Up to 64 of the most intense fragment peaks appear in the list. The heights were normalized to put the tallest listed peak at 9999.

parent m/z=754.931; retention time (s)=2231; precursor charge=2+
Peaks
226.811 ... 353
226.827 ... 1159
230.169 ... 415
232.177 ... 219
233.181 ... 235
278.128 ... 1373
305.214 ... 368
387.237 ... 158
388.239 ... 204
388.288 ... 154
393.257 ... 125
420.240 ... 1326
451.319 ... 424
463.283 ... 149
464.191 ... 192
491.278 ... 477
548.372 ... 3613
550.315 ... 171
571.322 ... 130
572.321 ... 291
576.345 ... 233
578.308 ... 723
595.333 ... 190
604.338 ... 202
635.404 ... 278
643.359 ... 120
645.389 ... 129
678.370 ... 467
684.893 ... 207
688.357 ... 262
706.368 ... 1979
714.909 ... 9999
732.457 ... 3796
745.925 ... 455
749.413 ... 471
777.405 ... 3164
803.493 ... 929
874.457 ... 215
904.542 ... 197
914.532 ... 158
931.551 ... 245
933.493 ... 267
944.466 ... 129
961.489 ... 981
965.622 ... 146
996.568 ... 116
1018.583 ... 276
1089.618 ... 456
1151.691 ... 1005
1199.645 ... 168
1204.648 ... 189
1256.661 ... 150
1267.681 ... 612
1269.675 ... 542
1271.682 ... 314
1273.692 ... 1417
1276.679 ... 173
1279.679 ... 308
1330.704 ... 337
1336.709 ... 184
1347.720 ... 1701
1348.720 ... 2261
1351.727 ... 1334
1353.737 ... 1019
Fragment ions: 451.319 y1 +K(+304.21), 548.372 y2 +P, 635.404 y3 +S, 732.457 y4 +P, 803.493 y5 +A, 931.551 y6 +Q, 1018.583 y7 +S, 1089.618 y8 +A, 420.240 b1 +(+304.21)-D, 491.278 b2 +A, 578.308 b3 +S, 706.368 b4 +Q, 777.405 b5 +A, 874.457 b6 +P, 961.489 b7 +S, 914.532 y6-NH3, 688.357 b4-H2O, 944.466 b7-NH3, 463.283 a2, 550.315 a3, 678.370 a4, 749.413 a5, 933.493 a7, 745.925 parent-H2O++, 305.214 whole tag
Leading candidate: (+304.21)-DASQAPSPK(+304.21) - 0.99
Mods: a TMTpro tag on the N-terminus and a TMTpro tag on K9
Chemical formula: C53[13C]14H111N13[15N]4O21
Share of listed intensity explained: 44%
Cleavages seen: 8 of 8
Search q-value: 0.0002
Protein match: Lipoprotein (Bd0044, Q6MRN1)
Protein positions: 44-52
Measured neutral mass: 1507.847 Da

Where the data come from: In terms of species, the sample is from Bdellovibrio bacteriovorus HD100. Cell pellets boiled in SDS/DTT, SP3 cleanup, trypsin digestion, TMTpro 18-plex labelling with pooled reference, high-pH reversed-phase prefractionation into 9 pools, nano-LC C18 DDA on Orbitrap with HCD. Sample details: strain: HD100 and K-12 MG1655; material: cell pellet; genotype: wild type; medium: Ca/HEPES buffer. Digestion of the proteins employed trypsin. Mass spectrometer: Orbitrap Fusion Lumos.